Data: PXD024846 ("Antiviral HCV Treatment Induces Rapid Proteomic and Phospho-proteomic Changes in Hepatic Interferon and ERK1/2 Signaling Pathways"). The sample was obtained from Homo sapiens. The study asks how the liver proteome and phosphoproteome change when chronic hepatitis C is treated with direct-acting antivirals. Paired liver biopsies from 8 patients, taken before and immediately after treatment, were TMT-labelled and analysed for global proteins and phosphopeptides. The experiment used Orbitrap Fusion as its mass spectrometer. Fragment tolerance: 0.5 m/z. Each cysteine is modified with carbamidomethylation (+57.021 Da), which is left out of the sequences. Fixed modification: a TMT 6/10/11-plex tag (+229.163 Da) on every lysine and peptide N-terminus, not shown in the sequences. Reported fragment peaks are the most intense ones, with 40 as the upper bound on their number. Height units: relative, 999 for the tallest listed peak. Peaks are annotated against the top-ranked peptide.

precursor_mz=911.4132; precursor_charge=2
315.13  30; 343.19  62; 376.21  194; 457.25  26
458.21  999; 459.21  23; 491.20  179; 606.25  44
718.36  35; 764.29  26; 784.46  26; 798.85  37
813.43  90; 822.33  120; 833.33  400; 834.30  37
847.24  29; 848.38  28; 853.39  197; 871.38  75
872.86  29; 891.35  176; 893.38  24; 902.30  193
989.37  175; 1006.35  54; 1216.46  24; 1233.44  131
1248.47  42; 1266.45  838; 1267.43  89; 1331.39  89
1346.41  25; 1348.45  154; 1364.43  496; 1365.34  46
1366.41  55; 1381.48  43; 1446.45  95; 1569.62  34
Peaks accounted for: 376.21 is y1 +K, 491.20 is y2 +D, 606.25 is y3 +D, 822.33 is y5 +SE, 1267.43 is y8 +YDS(ph), 1364.43 is y9 +P, 343.19 is b1 +L, 458.21 is b2 +D, 718.36 is b4 +PY, 833.33 is b5 +D, 1216.46 is b8 +S(ph)SE, 1331.39 is b9 +D, 1446.45 is b10 +D, 891.35 is y6-H3PO4, 1006.35 is y7-H3PO4, 1266.45 is y9-H3PO4, 1346.41 is y9-H2O, 1381.48 is y10-H3PO4, 1233.44 is b9-H3PO4, 1348.45 is b10-H3PO4, 315.13 is a1, 989.37 is y6 or b7-H3PO4, 459.21 is b2 M+1, 834.30 is b5 M+1, 1365.34 is y9 M+1
Interpretation: LDPYDS(ph)SEDDK
How sure: 90%
Could also be: LDPYDSS(ph)EDDK (prob. 5%)
Localization is not certain.
Modified residues: phosphorylation on S6
Theoretical neutral mass: 1820.8123 Da
Mass error: -0.2 ppm
Explained intensity: 83%
Taxon: Homo sapiens
Precursor neutral mass: 1820.812 Da